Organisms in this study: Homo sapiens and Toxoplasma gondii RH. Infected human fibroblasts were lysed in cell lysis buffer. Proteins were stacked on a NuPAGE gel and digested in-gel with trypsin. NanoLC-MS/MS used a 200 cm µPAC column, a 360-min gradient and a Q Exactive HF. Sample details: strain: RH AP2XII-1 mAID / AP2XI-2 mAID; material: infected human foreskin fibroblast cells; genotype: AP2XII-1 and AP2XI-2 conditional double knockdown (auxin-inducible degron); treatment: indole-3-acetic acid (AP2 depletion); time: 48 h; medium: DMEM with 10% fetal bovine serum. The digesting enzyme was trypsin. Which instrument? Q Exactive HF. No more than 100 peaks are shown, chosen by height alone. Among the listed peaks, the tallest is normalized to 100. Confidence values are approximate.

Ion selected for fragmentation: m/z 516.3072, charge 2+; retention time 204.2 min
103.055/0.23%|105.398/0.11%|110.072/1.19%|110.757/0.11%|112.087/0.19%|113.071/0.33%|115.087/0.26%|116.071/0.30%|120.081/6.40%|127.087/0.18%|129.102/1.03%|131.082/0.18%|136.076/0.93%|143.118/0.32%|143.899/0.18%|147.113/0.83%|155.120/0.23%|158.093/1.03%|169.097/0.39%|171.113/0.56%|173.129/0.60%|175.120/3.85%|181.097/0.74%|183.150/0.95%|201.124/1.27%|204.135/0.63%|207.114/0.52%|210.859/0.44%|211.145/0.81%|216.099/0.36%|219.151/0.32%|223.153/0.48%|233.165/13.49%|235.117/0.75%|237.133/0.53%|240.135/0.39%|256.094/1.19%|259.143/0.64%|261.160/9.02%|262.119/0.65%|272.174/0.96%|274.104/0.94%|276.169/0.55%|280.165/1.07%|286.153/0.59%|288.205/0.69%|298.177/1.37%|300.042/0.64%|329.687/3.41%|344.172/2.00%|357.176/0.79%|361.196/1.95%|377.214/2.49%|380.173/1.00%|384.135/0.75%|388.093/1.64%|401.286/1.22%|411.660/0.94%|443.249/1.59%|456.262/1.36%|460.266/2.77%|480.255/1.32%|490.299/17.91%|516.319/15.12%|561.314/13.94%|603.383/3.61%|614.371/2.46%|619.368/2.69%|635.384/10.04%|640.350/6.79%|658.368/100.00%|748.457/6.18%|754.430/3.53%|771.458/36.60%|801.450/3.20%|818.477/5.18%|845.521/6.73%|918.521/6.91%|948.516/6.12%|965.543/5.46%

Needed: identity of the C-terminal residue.
Arginine (R).

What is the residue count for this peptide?
8 residues.

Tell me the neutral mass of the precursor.
1030.600 Da, which is the difference m/z − 1.00728 multiplied by 2.

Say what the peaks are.
- immonium R-NH3, 112.087
- immonium F, 120.081
- y1-NH3, 158.093
- TV-CO internal, 173.129
- y1, 175.120
- LP-CO internal, 183.150
- TV internal, 201.124
- LP internal, 211.145
- a2, 233.165
- b2, 261.160
- PTV-H2O internal, 280.165
- VW internal, 286.153
- PTV internal, 298.177
- y5^2, 329.687
- y2-NH3, 344.172
- y2, 361.196
- y3, 460.266
- y4, 561.314
- y5-H2O, 640.350
- y5, 658.368
- y6-NH3, 754.430
- y6, 771.458
- y7, 918.521

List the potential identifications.
LFLPTVWR
Certainty: 0.99
Competing matches: n/a

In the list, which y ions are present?
y1, y2, y3, y4, y5, y6 and y7.